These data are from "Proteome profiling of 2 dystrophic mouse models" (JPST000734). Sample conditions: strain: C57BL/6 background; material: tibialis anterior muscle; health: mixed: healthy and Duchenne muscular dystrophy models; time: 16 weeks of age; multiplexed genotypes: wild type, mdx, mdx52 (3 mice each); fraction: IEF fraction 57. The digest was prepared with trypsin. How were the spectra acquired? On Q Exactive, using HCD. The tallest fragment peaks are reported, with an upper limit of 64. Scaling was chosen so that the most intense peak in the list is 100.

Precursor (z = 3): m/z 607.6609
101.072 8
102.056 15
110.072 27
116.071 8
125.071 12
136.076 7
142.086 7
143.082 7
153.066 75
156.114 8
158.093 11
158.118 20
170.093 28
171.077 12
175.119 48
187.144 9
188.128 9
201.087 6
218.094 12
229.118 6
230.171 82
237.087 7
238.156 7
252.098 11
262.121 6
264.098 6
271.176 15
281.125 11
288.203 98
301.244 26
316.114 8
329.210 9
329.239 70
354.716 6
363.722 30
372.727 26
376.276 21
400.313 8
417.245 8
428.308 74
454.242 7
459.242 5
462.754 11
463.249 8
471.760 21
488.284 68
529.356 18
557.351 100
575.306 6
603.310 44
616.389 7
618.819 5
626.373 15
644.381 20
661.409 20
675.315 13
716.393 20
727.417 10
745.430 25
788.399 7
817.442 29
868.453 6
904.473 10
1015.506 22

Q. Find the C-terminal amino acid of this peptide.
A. Arginine, i.e. R.

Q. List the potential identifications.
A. (+229.16)-VVETMQSTLDAEIR (0.99)

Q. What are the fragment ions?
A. immonium Q = 101.072, immonium E = 102.056, y(1)-17 = 158.093, y(1) = 175.119, internal AE = 201.087, internal VE = 229.118, cleaved tag = 230.171, y(2)-17 = 271.176, y(2) = 288.203, a(1) = 301.244, internal DAE = 316.114, b(1) = 329.239, a(2) = 400.313, y(3) = 417.245, b(2) = 428.308, y(4) = 488.284, a(3) = 529.356, b(3) = 557.351, y(5) = 603.310, y(6) = 716.393, y(7) = 817.442, y(8) = 904.473, y(9)-17 = 1015.506

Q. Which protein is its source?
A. Myosin-8 (Myh8, P13542), residues 1596 to 1609.

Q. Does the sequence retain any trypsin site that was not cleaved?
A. None were missed.

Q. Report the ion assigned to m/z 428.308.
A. It is b(2) at m/z 428.308: the first 2 residues (VV), charge 1+.